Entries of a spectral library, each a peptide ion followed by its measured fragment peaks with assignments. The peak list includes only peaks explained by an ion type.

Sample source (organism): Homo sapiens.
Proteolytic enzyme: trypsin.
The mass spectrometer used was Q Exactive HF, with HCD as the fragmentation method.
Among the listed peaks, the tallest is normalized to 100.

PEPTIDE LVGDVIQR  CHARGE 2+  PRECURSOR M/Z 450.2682
(175.119 5) y1
(185.164 48) a2
(213.159 10) b2
(272.124 4) VGD internal
(286.150 4) y2-17
(303.177 2) y2
(385.208 3) b4
(399.234 1) y3-17
(416.261 5) y3
(515.329 20) y4
(630.356 5) y5
(670.353 2) y6-17
(687.377 100) y6
(786.445 17) y7
Assignment confidence: 99%